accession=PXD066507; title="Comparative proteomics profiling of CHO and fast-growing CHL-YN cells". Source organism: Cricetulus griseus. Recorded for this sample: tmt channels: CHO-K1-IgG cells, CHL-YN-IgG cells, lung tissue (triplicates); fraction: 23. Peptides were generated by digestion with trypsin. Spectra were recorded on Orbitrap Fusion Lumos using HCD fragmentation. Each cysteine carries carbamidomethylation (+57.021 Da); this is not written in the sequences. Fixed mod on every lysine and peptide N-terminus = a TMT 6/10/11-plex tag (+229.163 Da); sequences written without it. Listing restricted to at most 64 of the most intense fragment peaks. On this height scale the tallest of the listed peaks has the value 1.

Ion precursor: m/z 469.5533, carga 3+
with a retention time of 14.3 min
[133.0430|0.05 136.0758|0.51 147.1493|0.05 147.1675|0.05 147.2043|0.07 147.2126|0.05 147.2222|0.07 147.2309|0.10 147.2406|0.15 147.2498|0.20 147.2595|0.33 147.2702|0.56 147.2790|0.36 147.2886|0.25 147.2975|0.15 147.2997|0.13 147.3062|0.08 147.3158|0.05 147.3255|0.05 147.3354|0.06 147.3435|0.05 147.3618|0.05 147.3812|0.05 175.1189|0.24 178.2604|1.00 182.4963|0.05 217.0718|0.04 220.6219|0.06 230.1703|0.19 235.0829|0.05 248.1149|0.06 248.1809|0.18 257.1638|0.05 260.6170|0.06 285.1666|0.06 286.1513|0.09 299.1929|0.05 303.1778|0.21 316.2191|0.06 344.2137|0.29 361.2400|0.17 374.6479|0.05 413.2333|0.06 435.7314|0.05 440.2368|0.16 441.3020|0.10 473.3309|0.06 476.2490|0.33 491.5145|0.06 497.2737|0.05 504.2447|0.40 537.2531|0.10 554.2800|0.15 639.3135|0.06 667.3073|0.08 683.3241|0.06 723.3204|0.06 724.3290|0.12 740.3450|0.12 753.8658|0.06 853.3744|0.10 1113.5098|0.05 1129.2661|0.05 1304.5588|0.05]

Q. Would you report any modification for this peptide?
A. None.

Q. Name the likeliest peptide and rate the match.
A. NCYGENHQR
Certainty: near certain

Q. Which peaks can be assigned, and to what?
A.
imm(C(cam)) 133.0430
imm(Y) 136.0758
y1 175.1189
y3^2 220.6219
tag ion 230.1703
y2-H2O 285.1666
y2-NH3 286.1513
y2 303.1778
a1 316.2191
b1 344.2137
y3 440.2368
a2 476.2490
b2 504.2447
y4-NH3 537.2531
y4 554.2800
a3 639.3135
b3 667.3073
y5 683.3241
y6-NH3 723.3204
b4 724.3290
y6 740.3450
b5 853.3744

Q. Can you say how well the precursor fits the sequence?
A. By calculation the m/z is 469.5526, which means an error of +1.5 ppm.

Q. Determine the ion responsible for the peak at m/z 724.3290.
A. At m/z 724.3290: b4, corresponding to the first 4 residues (NCYG), charge 1+.

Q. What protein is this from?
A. NEDD8 ultimate buster 1 (Nub1, A0A8C2MF37), residues 337 to 345; number of other genes with the same peptide: 1.

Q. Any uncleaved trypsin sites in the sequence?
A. No, none.